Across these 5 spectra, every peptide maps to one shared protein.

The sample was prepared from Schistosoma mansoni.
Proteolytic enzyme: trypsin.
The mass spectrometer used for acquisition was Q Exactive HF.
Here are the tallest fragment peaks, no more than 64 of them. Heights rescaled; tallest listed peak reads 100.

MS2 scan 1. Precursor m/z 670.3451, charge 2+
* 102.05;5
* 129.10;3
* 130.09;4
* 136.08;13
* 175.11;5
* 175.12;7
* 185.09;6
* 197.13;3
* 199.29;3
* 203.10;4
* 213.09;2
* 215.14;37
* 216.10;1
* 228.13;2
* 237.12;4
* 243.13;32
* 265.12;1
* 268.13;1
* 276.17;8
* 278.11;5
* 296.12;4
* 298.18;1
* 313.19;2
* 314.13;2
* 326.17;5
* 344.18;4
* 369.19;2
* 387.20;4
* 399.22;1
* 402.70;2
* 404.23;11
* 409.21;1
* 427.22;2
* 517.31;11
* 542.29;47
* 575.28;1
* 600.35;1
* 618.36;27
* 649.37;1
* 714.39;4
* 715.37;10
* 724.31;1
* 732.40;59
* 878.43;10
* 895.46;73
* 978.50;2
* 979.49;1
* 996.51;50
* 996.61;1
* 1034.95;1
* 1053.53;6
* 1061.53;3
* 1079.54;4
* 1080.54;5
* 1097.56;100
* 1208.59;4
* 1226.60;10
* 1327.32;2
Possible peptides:
1. LETTYNTLQTR 0.99
Fragment annotation:
  102.05 immonium E
  136.08 immonium Y
  175.11 int(TT-CO)
  175.12 y1
  185.09 int(TT-H2O)
  203.10 int(TT)
  215.14 a2
  216.10 int(NT)
  237.12 int(TY-CO)
  243.13 b2
  265.12 int(TY)
  276.17 y2
  278.11 int(YN)
  326.17 b3-H2O
  344.18 b3
  387.20 y3-NH3
  404.23 y3
  427.22 b4-H2O
  517.31 y4
  600.35 y5-H2O
  618.36 y5
  714.39 y6-H2O
  715.37 y6-NH3
  732.40 y6
  878.43 y7-NH3
  895.46 y7
  978.50 y8-H2O
  979.49 y8-NH3
  996.51 y8
  1079.54 y9-H2O
  1080.54 y9-H2O isotope
  1097.56 y9
  1208.59 y10-H2O
  1226.60 y10

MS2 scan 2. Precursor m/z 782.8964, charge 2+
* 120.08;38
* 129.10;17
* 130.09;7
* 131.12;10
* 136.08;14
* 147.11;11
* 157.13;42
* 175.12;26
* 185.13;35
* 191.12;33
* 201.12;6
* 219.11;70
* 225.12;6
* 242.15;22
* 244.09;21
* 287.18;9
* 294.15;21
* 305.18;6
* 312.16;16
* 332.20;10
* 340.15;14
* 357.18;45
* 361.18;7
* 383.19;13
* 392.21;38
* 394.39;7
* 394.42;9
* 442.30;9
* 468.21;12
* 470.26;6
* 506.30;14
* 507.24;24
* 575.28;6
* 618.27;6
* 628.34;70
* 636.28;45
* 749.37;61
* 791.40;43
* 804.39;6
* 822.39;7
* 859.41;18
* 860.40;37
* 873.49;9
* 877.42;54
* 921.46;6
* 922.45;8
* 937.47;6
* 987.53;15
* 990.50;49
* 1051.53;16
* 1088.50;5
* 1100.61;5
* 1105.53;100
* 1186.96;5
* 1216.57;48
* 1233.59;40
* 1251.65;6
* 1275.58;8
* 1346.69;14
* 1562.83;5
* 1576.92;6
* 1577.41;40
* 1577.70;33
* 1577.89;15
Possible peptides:
1. FAIQDIQIEDSSAK 0.99
Fragment annotation:
  120.08 immonium F
  129.10 y1-H2O
  130.09 y1-NH3
  147.11 y1
  157.13 int(AI-CO)
  185.13 int(AI)
  191.12 a2
  201.12 y2-NH3
  219.11 b2
  242.15 int(IQ)
  244.09 int(QD)
  305.18 y3
  332.20 b3
  357.18 int(IQD)
  392.21 y4
  470.26 int(IQDI)
  507.24 y5
  575.28 b5
  618.27 y6-H2O
  636.28 y6
  749.37 y7
  859.41 y8-H2O
  860.40 y8-NH3
  877.42 y8
  990.50 y9
  1088.50 y10-NH3
  1105.53 y10
  1216.57 y11-NH3
  1233.59 y11
  1346.69 y12
Probable co-eluting peptide: KDLYSNTVLSGGSTMYPGIADR, 3+, precursor 782.38. Ions: y1 175.12, y3 361.18, y6 628.34, y7 791.40, b7 822.39, b8 921.46, y8 922.45

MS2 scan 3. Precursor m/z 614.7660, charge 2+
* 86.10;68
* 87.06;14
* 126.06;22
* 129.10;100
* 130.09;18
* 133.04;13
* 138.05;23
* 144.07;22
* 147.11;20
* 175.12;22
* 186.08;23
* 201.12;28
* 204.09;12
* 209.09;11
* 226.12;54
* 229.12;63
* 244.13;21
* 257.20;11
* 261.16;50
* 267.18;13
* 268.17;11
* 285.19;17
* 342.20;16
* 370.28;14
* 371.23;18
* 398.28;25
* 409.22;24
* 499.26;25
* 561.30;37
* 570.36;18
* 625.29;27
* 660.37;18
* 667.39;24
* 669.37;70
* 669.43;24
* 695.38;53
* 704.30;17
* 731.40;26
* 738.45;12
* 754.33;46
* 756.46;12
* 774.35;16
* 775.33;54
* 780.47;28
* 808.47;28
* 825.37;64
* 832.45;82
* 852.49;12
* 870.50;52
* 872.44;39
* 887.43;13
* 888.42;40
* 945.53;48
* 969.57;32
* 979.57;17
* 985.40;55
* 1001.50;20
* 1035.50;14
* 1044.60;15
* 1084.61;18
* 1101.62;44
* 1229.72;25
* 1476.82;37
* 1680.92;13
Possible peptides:
1. GSVC(cam)AETDFSR 0.99
Fragment annotation:
  133.04 immonium C(cam)
  175.12 y1
  226.12 b3-H2O
  244.13 b3
  409.22 y3
  625.29 y5
  754.33 y6
  825.37 y7
  985.40 y8
Probable co-eluting peptide: KGVLTAVSNVNK, 2+, precursor 615.36. Ions: y1 147.11, y2 261.16, b3 285.19, b4 398.28, y5 561.30, b6 570.36, y6 660.37, b7 669.43, y7 731.40, b8 756.46, y8 832.45, b9 870.50, y9 945.53, b10 969.57, y10 1044.60, y11 1101.62

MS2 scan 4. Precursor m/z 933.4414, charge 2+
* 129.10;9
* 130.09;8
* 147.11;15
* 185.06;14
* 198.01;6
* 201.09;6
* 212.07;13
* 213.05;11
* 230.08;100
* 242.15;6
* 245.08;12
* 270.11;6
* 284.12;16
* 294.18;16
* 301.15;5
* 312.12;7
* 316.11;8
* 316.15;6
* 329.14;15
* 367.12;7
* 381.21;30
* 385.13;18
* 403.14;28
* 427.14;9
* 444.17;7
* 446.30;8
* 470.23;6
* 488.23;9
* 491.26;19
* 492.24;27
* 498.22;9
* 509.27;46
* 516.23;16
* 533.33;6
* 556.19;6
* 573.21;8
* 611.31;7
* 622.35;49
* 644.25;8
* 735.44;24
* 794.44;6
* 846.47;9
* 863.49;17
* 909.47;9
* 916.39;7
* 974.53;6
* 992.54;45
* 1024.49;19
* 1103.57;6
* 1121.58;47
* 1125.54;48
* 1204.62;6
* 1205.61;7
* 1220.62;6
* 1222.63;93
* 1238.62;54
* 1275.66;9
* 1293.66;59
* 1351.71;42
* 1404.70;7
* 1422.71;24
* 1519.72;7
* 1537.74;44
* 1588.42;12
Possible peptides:
1. DNVDEATEEQLIQSFK 0.99
Fragment annotation:
  129.10 y1-H2O
  130.09 y1-NH3
  147.11 y1
  212.07 b2-H2O
  213.05 b2-NH3
  230.08 b2
  242.15 int(QL)
  245.08 int(DE)
  294.18 y2
  301.15 a3
  312.12 b3-NH3
  316.11 int(DEA)
  329.14 b3
  381.21 y3
  427.14 b4-NH3
  444.17 b4
  491.26 y4-H2O
  492.24 y4-NH3
  509.27 y4
  556.19 b5-NH3
  573.21 b5
  622.35 y5
  644.25 b6
  735.44 y6
  846.47 y7-NH3
  863.49 y7
  974.53 y8-H2O
  992.54 y8
  1103.57 y9-H2O
  1121.58 y9
  1204.62 y10-H2O
  1205.61 y10-NH3
  1222.63 y10
  1275.66 y11-H2O
  1293.66 y11
  1404.70 y12-H2O
  1422.71 y12
  1519.72 y13-H2O
  1537.74 y13
Probable co-eluting peptide: EASDIILTDDNFSSIVK, 2+, precursor 933.97. Ions: b2 201.09, b4 403.14, y4 446.30, b5 516.23, y5 533.33, y7 794.44, y8 909.47, y9 1024.49, y10 1125.54, y11 1238.62, y12 1351.71

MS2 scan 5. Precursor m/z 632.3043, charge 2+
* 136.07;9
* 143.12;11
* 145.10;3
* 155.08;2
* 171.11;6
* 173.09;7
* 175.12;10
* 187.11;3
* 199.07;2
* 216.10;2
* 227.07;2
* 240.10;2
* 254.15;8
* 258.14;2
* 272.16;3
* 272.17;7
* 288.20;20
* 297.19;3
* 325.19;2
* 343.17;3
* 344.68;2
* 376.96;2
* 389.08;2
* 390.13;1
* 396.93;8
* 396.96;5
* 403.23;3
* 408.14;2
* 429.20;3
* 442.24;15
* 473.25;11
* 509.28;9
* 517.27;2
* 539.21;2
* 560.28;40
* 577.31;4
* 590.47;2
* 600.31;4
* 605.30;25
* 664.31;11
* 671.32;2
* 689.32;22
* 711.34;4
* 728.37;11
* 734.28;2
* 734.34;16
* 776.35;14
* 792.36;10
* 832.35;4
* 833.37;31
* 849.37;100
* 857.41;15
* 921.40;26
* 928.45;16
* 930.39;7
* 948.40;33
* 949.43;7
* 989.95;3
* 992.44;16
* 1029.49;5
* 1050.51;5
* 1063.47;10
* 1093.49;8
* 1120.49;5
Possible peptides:
1. GLTAEQM(ox)NDLR 0.99
Fragment annotation:
  143.12 a2
  171.11 b2
  175.12 y1
  254.15 b3-H2O
  272.16 b3
  288.20 y2
  325.19 b4-H2O
  403.23 y3
  517.27 y4
  600.31 y5-CH4SO
  664.31 y5
  728.37 y6-CH4SO
  792.36 y6
  857.41 y7-CH4SO
  921.40 y7
  928.45 y8-CH4SO
  992.44 y8
  1029.49 y9-CH4SO
  1093.49 y9
Probable co-eluting peptide: RGEVYEDVDGSESSNPR, 3+, precursor 632.62. Ions: y2 272.17, b3 343.17, b4 442.24, y4 473.25, y5 560.28, b5 605.30, y6 689.32, b6 734.34, y7 776.35, y8 833.37, b7 849.37, y9 948.40, b9 1063.47, b10 1120.49

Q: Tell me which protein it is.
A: Putative alpha-actinin (G4VBW4).

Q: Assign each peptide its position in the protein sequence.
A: FAIQDIQIEDSSAK (133-146), LETTYNTLQTR (333-343), GLTAEQMNDLR (741-751), GSVCAETDFSR (798-808), DNVDEATEEQLIQSFK (833-848).

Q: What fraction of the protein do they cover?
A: Coverage: 63 of 906 residues, 7%.